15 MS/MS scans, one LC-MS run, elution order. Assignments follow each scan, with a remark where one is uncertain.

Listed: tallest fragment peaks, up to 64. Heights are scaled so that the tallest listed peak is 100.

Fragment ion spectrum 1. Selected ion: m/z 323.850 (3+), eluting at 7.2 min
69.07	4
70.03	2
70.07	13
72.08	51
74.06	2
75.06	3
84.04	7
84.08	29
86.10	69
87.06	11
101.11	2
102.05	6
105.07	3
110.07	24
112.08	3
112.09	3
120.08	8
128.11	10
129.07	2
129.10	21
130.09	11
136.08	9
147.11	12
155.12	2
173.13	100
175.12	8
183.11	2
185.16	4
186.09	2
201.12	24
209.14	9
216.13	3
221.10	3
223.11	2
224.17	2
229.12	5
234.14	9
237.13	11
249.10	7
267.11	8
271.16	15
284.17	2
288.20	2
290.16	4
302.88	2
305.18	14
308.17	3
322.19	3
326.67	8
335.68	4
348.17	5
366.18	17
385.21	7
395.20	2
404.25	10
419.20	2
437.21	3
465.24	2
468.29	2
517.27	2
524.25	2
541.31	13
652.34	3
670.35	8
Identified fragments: none made
Interpretation: no confident match

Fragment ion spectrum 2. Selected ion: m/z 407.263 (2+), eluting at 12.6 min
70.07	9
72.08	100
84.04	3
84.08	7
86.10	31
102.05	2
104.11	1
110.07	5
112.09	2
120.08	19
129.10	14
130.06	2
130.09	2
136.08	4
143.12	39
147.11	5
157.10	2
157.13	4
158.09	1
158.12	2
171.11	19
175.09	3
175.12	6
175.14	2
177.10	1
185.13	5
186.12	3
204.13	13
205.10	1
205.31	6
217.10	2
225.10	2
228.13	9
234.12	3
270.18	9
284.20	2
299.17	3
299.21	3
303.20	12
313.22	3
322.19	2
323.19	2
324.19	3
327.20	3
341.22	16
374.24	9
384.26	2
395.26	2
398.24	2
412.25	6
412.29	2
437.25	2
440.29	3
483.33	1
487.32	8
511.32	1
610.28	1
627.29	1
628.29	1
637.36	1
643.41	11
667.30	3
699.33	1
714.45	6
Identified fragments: 147.11 (y1) | 374.24 (y3) | 643.41 (y6) | 171.11 (b2) | 284.20 (b3) | 341.22 (b4) | 440.29 (b5) | 129.10 (y1-H2O) | 130.09 (y1-NH3) | 143.12 (a2) | 313.22 (a4) | 412.29 (a5) | 157.10 (internal GV) | 228.13 (internal NL) | 270.18 (internal LGV) | 327.20 (internal VNL) | 72.08 (V immonium) | 84.08 (K-NH3 immonium) | 86.10 (L/I immonium)
Interpretation: GILGVNLK
Confidence: tentative
Lower-ranked matches: none close

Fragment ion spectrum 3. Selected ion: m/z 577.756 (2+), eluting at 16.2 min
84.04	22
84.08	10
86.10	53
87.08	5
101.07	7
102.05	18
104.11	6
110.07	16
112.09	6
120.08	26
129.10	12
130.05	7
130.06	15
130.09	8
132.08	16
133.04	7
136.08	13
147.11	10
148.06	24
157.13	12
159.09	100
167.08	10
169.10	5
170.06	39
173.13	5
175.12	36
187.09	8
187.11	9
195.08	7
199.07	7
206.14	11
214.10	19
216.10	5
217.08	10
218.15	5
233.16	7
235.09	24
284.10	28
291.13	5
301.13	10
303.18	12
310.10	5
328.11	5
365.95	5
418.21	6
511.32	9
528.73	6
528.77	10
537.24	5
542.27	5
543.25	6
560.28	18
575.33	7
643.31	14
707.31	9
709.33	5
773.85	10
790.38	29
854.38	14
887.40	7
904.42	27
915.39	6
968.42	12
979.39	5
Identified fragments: 175.12 (y1) | 303.18 (y2) | 560.28 (y4) | 707.31 (y5) | 854.38 (y6) | 968.42 (y7) | 301.13 (b2) | 542.27 (y4-H2O) | 543.25 (y4-NH3) | 643.31 (y5-CH4SO) | 790.38 (y6-CH4SO) | 904.42 (y7-CH4SO) | 284.10 (b2-NH3) | 84.04 (Q-NH3 immonium) | 101.07 (Q immonium) | 112.09 (R-NH3 immonium) | 120.08 (F immonium) | 159.09 (W immonium)
Interpretation: WNFM[Oxidation]QQ[Deamidated]QR
Confidence: leaning
Lower-ranked matches: WNFM[Oxidation]Q[Deamidated]QQR - doubtful; WNFM[Oxidation]QQQ[Deamidated]R - doubtful

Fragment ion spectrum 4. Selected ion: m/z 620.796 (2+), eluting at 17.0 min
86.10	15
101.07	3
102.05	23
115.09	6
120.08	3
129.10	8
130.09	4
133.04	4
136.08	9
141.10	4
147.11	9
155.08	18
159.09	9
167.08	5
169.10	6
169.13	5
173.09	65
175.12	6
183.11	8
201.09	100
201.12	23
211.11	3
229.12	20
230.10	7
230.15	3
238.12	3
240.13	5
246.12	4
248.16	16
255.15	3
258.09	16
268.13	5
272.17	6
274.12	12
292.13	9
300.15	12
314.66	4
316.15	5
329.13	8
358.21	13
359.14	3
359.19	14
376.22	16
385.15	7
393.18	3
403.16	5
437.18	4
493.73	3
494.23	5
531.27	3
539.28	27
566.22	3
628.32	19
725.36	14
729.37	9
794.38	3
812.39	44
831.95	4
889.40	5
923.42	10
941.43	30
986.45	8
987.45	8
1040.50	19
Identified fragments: none made
Interpretation: no confident match

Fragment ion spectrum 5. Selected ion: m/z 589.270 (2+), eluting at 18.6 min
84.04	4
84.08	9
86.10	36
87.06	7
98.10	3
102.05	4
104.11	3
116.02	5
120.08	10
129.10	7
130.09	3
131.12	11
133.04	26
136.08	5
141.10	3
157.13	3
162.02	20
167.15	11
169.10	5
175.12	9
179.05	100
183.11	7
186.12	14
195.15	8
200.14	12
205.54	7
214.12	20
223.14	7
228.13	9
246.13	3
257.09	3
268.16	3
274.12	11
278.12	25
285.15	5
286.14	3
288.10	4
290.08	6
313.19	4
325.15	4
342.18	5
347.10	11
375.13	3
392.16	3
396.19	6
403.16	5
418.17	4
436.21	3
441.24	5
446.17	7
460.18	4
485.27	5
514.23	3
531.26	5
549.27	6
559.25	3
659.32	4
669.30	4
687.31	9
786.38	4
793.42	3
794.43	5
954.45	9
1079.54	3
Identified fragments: 179.05 (y1) | 278.12 (y2) | 392.16 (y3) | 274.12 (b2) | 403.16 (b3) | 460.18 (b4) | 559.25 (b5) | 687.31 (b7) | 786.38 (b8) | 375.13 (y3-NH3) | 669.30 (b7-H2O) | 246.13 (a2) | 531.26 (a5) | 659.32 (a7) | 214.12 (internal GVG) | 228.13 (internal VGA) | 285.15 (internal AVN) | 286.14 (internal EGV) | 313.19 (internal VNV) | 342.18 (internal GAVN) | 347.10 (internal C[Carbamidomethyl]EG) | 446.17 (internal C[Carbamidomethyl]EGV) | 84.04 (E-H2O immonium) | 86.10 (L/I immonium) | 87.06 (N immonium) | 102.05 (E immonium) | 133.04 (C(cam) immonium)
Interpretation: LC[Carbamidomethyl]EGVGAVNVC[Carbamidomethyl]
Confidence: confident
Lower-ranked matches: none close

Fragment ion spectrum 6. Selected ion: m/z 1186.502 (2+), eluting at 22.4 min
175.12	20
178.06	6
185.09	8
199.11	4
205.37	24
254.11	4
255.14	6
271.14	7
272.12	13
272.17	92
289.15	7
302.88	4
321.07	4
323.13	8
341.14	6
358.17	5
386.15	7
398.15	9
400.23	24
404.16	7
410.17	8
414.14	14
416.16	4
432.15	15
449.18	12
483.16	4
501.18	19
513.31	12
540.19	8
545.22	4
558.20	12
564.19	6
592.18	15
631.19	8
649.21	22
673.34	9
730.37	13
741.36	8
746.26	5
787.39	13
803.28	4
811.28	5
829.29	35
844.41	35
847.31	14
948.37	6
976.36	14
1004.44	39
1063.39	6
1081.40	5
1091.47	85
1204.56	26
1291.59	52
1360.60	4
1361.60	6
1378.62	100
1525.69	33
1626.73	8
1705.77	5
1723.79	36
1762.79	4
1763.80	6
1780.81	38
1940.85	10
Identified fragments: 175.12 (y1) | 272.17 (y2) | 400.23 (y3) | 513.31 (y4) | 673.34 (y5) | 730.37 (y6) | 787.39 (y7) | 844.41 (y8) | 1004.44 (y9) | 1091.47 (y10) | 1204.56 (y11) | 1291.59 (y12) | 1378.62 (y13) | 1525.69 (y14) | 1626.73 (y15) | 1723.79 (y16) | 1780.81 (y17) | 1940.85 (y18) | 185.09 (b2) | 272.12 (b3) | 432.15 (b4) | 592.18 (b5) | 649.21 (b6) | 746.26 (b7) | 847.31 (b8) | 1081.40 (b10) | 255.14 (y2-NH3) | 1360.60 (y13-H2O) | 1361.60 (y13-NH3) | 1705.77 (y16-H2O) | 1762.79 (y17-H2O) | 254.11 (b3-H2O) | 414.14 (b4-H2O) | 631.19 (b6-H2O) | 829.29 (b8-H2O) | 976.36 (b9-H2O) | 1063.39 (b10-H2O) | 404.16 (a4) | 564.19 (a5) | 199.11 (internal PT) | 321.07 (internal C[Carbamidomethyl]C[Carbamidomethyl]) | 416.16 (internal C[Carbamidomethyl]GPT) | 1763.80 (y17-H2O M+1)
Interpretation: [Delta:H(2)C(2)]-TGSC[Carbamidomethyl]C[Carbamidomethyl]GPTFSSLSC[Carbamidomethyl]GGGC[Carbamidomethyl]LQPR
Confidence: fairly confident
Lower-ranked matches: none close

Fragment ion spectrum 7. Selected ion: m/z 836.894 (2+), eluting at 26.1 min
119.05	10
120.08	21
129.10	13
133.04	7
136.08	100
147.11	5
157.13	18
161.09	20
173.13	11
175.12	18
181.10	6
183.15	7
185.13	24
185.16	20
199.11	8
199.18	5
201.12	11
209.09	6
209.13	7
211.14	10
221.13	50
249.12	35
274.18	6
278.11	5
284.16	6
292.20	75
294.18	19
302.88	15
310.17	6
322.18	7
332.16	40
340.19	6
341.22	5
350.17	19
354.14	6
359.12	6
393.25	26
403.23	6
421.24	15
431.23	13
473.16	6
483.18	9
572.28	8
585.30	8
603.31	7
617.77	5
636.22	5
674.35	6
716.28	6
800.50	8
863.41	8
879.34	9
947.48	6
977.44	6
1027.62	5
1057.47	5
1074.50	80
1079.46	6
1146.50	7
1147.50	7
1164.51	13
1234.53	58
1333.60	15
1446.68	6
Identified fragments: 175.12 (y1) | 572.28 (y4) | 863.41 (y6) | 977.44 (y7) | 1074.50 (y8) | 1234.53 (y9) | 617.77 (y9^2+) | 1333.60 (y10) | 1446.68 (y11) | 340.19 (b3) | 1057.47 (y8-NH3) | 209.09 (b2-H2O) | 322.18 (b3-H2O) | 421.24 (b4-H2O) | 199.11 (a2) | 120.08 (F immonium) | 133.04 (C(cam) immonium) | 136.08 (Y immonium)
Interpretation: EPLVC[Carbamidomethyl]PNYQSYFR
Confidence: confident
Lower-ranked matches: none close

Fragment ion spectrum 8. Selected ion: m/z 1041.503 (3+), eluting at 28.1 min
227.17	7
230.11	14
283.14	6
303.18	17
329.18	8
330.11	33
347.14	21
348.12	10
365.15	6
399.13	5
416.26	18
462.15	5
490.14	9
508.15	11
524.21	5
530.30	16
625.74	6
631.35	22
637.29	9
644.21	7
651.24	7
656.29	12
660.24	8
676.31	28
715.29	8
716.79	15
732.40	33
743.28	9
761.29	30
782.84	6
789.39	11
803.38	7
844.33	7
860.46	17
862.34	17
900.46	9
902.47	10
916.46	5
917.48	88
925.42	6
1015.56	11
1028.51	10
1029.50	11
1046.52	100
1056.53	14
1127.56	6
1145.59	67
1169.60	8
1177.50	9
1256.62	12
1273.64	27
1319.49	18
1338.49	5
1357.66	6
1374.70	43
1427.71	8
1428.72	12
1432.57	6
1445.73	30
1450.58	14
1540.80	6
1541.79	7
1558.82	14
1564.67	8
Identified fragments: 676.31 (y5) | 789.39 (y6) | 902.47 (y7) | 1015.56 (y8) | 1357.66 (y24^2+) | 524.21 (b5) | 637.29 (b6) | 1177.50 (b11) | 1028.51 (y18-H2O^2+)
Interpretation: DGVHDIPEDAQLETAENSSVIIIPE[Methyl]C[Carbamidomethyl]TR
Confidence: doubtful
Lower-ranked matches: none close

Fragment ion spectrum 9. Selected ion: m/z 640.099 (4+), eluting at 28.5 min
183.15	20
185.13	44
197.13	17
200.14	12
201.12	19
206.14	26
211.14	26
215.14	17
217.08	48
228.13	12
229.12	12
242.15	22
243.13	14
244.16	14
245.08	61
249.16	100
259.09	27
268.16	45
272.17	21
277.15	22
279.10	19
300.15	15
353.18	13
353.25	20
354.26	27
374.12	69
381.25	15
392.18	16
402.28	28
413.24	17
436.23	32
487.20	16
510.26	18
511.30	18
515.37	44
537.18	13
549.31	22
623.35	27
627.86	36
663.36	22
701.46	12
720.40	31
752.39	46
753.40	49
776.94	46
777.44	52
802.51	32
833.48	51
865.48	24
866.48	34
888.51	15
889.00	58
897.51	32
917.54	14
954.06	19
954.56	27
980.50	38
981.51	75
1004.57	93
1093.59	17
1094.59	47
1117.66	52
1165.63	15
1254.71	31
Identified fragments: 663.36 (y11^2+) | 720.40 (y12^2+) | 776.94 (y13^2+) | 243.13 (b2) | 215.14 (a2) | 777.44 (y13^2+ M+1)
Interpretation: LEDLASLVYLNESSVLHTLRQR isolated at M+1
Confidence: tentative
Lower-ranked matches: none close

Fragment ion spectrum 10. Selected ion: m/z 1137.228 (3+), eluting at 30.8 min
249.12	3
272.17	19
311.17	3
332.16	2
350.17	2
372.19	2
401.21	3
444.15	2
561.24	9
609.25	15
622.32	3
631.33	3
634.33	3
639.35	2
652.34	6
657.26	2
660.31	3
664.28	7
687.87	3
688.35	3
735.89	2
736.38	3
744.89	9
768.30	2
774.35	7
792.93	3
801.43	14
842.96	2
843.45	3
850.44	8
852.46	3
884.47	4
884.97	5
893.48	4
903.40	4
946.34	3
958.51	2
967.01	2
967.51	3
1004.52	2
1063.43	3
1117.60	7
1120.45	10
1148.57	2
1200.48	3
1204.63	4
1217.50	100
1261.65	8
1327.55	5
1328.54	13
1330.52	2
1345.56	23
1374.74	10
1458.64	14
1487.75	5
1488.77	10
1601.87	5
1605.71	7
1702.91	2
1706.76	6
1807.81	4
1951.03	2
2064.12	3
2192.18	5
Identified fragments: 736.38 (y15^2+) | 688.35 (b13^2+) | 1488.77 (b14) | 744.89 (b14^2+) | 1487.75 (b29^2+) | 735.89 (b14-H2O^2+)
Interpretation: FIPQMTAGKC[Carbamidomethyl]IGAIAM[Oxidation]TEPGAGSDLQGVRTN[Deamidated]AK isolated at M+2
Confidence: doubtful
Lower-ranked matches: FIPQMTAGKC[Carbamidomethyl]IGAIAM[Oxidation]TEPGAGSDLQ[Deamidated]GVRTNAK isolated at M+2 - doubtful; FIPQMTAGKC[Carbamidomethyl]IGAIAM[Oxidation]TEPGAGSDLQGVRTNAK isolated at M+3 - doubtful; QIADHNLMTSTRDPHEWLDKSWVEVSPSK isolated at M+3 - doubtful

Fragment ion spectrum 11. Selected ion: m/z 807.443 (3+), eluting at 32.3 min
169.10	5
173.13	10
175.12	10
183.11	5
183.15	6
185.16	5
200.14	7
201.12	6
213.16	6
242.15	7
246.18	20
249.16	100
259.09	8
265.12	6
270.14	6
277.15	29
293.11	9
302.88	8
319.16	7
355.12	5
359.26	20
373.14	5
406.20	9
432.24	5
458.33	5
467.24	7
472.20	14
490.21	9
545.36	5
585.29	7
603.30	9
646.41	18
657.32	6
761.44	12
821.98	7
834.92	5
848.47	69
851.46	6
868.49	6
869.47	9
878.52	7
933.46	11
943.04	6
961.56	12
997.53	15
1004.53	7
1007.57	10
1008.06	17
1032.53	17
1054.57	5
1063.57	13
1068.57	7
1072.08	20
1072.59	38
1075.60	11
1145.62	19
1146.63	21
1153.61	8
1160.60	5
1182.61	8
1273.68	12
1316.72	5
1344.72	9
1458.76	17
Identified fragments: 246.18 (y2) | 359.26 (y3) | 458.33 (y4) | 545.36 (y5) | 646.41 (y6) | 761.44 (y7) | 848.47 (y8) | 961.56 (y9) | 1075.60 (y10) | 1146.63 (y11) | 821.98 (y15^2+) | 878.52 (y16^2+) | 943.04 (y17^2+) | 1007.57 (y18^2+) | 1072.08 (y19^2+) | 1153.61 (y20^2+) | 277.15 (b2) | 406.20 (b3) | 933.46 (b7) | 467.24 (b7^2+) | 1032.53 (b8) | 1145.62 (b9) | 1273.68 (b10) | 1344.72 (b11) | 1458.76 (b12) | 1063.57 (y19-NH3^2+) | 249.16 (a2) | 1316.72 (a11) | 173.13 (internal IS-CO) | 183.11 (internal IS-H2O) | 185.16 (internal VL-CO) | 201.12 (internal IS) | 213.16 (internal VL) | 242.15 (internal LQ) | 259.09 (internal Q[Deamidated]E) | 265.12 (internal YQ[Deamidated]-CO) | 293.11 (internal YQ[Deamidated]) | 1008.06 (y18^2+ M+1) | 1072.59 (y19^2+ M+1)
Interpretation: LYQ[Deamidated]EEIRVLQANISDTSVIVK isolated at M+1
Confidence: fairly confident
Lower-ranked matches: none close

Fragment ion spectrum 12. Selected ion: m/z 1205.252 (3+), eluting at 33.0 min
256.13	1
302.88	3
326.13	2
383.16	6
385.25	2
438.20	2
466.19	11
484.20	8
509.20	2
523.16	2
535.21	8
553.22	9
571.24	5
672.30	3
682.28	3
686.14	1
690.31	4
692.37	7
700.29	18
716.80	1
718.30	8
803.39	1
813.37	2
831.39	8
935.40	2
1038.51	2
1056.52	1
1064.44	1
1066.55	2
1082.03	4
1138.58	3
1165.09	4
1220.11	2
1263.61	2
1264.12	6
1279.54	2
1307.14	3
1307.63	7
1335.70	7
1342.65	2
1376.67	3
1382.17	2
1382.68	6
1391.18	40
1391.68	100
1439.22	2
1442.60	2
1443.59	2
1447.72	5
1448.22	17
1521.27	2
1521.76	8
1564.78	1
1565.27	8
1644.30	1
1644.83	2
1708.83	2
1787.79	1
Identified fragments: none made
Interpretation: unassigned

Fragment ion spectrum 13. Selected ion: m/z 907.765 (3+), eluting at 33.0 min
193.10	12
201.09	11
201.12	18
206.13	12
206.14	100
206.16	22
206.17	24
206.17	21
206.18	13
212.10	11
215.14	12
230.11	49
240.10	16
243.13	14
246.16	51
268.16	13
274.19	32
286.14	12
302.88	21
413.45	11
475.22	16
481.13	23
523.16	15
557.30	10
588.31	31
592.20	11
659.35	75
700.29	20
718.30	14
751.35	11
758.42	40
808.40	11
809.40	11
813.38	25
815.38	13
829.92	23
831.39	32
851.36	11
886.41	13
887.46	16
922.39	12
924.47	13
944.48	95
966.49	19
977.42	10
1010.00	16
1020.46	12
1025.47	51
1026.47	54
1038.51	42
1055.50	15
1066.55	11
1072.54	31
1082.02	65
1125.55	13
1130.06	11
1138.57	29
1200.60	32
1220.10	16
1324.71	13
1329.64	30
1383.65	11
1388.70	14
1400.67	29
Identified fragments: 246.16 (y2) | 475.22 (y4) | 588.31 (y5) | 659.35 (y6) | 758.42 (y7) | 887.46 (y8) | 944.48 (y9) | 1072.54 (y10) | 1200.60 (y11) | 1329.64 (y12) | 1400.67 (y13) | 481.13 (b4) | 851.36 (b7) | 922.39 (b8) | 1055.50 (y10-NH3) | 1383.65 (y13-NH3) | 592.20 (b5-NH3) | 286.14 (internal GEV)
Interpretation: C[Trioxidation]QNSKLEAAVTQAEQQGEVALNDAR
Confidence: leaning
Lower-ranked matches: none close

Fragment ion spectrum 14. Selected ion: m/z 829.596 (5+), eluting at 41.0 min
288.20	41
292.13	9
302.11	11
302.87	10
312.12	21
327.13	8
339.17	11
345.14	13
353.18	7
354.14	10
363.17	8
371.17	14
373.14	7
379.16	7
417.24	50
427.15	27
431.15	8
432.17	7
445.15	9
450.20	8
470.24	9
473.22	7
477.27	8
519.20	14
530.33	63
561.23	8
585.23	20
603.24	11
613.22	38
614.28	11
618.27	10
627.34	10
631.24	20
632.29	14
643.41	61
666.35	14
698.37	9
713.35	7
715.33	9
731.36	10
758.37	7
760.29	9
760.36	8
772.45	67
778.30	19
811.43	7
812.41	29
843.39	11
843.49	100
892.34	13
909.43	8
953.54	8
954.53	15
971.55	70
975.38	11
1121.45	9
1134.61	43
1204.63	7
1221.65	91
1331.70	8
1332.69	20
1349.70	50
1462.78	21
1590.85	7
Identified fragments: 288.20 (y2) | 417.24 (y3) | 530.33 (y4) | 643.41 (y5) | 772.45 (y6) | 843.49 (y7) | 971.55 (y8) | 1134.61 (y9) | 1221.65 (y10) | 1349.70 (y11) | 1462.78 (y12) | 1590.85 (y13) | 1331.70 (y23^2+) | 445.15 (b4) | 631.24 (b5) | 778.30 (b6) | 892.34 (b7) | 1121.45 (b9) | 953.54 (y8-H2O) | 954.53 (y8-NH3) | 477.27 (y8-H2O^2+) | 1204.63 (y10-NH3) | 1332.69 (y11-NH3) | 666.35 (y11-H2O^2+) | 312.12 (b3-H2O) | 427.15 (b4-H2O) | 613.22 (b5-H2O) | 760.29 (b6-H2O) | 975.38 (b8-H2O) | 603.24 (a5) | 292.13 (internal YQ) | 302.11 (internal DW) | 327.13 (internal SEQ-H2O) | 345.14 (internal SEQ) | 363.17 (internal FNT) | 371.17 (internal NQQ) | 379.16 (internal QSY) | 431.15 (internal EDW) | 432.17 (internal SSEQ) | 450.20 (internal SYQA) | 470.24 (internal NQQV) | 473.22 (internal TEEL)
Interpretation: EAEDWFNTQTEELNQQVVSSSEQLQSYQAEIIELR isolated at M+2
Confidence: leaning
Lower-ranked matches: EAEDWFNTQTEELN[Deamidated]QQVVSSSEQLQSYQAEIIELR isolated at M+1 - doubtful

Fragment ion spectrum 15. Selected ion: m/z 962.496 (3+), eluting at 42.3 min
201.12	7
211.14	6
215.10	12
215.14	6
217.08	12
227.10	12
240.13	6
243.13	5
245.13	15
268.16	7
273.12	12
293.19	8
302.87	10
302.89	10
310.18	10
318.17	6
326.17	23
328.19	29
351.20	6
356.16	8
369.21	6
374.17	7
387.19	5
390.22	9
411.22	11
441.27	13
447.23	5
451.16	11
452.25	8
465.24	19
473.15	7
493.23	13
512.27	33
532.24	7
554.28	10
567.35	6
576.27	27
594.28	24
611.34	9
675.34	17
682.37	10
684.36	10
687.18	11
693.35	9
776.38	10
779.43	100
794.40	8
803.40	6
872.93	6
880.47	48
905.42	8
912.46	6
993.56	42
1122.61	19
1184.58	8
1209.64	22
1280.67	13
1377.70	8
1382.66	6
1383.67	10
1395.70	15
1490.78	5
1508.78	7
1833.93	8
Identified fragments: 611.34 (y5) | 682.37 (y6) | 779.43 (y7) | 390.22 (y7^2+) | 684.36 (y12-H2O^2+) | 512.27 (b4-NH3)
Interpretation: RRESEEPTSPQSLC[Carbamidomethyl]HLVPPALGHER isolated at M+3
Confidence: tentative
Lower-ranked matches: none close

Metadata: The analysed material came from Mus musculus. The protein sample was treated with trypsin for digestion. These are HCD spectra acquired on Q Exactive.